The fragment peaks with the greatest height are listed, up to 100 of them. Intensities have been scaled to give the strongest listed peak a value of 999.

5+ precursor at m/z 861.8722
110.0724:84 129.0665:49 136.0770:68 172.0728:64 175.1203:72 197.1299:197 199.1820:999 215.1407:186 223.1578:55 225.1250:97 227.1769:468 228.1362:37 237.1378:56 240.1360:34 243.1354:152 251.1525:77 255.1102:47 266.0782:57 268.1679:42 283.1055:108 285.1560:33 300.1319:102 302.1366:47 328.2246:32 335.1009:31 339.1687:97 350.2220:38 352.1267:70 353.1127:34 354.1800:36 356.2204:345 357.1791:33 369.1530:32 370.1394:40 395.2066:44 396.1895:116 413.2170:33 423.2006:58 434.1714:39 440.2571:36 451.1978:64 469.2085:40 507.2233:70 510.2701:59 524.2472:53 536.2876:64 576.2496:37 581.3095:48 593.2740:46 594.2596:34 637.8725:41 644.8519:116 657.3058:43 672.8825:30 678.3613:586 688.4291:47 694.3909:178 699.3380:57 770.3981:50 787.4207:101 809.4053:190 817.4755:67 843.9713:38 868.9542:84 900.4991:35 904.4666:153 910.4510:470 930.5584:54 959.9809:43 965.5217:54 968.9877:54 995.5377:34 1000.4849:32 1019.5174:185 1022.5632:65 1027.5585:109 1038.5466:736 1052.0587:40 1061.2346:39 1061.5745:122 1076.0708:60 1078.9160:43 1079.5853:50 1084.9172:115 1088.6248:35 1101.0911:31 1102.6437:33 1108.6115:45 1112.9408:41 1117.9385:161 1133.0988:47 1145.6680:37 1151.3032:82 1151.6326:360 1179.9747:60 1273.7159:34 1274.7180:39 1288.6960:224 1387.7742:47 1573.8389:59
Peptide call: IIEINGQSVVATPHARIIELLTEAYGEVHIKTMPAATYR
Reliability: 99%
Mods: none
Monoisotopic mass: 4304.2991 Da
Precursor mass error: +5.9 ppm
Explained intensity: 77%
Backbone bonds with an ion: 24 of 38
Neutral mass: 4304.325 Da
Residues whose order the peaks leave open: I4-Q7, S8-V9, P13-R16, I17-L20, G26-E27, A36-Y38
Peaks accounted for: a2 199.1820 | y9 1038.5466 | y6 678.3613 | y8 910.4510 | b2 227.1769 | y10 1151.6326 | b3 356.2204 | y11 1288.6960 | int. LT-H2O 197.1299 | y7 809.4053 | int. LT 215.1407 | y18++ 1019.5174 | y12++ 694.3909 | y30+++ 1117.9385 | y16++ 904.4666 | int. IE 243.1354 | y28+++ M+1 1061.5745 | y11++ 644.8519 | y29+++ 1084.9172 | y27+++ 1027.5585 | int. NGQ 300.1319 | y14++ 787.4207 | int. EIN-H2O 339.1687 | int. IE-H2O 225.1250 | y15++ 868.9542 | imm H 110.0724 | int. HI 251.1525 | y1 175.1203 | imm Y 136.0770 | int. NG 172.0728 | y19++ 1076.0708 | y32+++ 1179.9747 | y14 1573.8389 | y4 510.2701 | int. GEVH 423.2006 | int. VH 237.1378 | int. HI-CO 223.1578 | y17++ 968.9877 | y5 581.3095 | y12 1387.7742 | int. PHARII 688.4291 | int. TEA 302.1366 | y17-H2O++ 959.9809 | y28+++ 1061.2346 | b16++ 843.9713 | int. VHI 350.2220 | int. IN 228.1362 | int. PAA 240.1360 | int. EIN 357.1791 | int. ING 285.1560 | int. INGQ 413.2170 | a3 328.2246

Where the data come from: The sample analysed here came from Homo sapiens. Digestion enzyme: trypsin. Precursors were fragmented using HCD.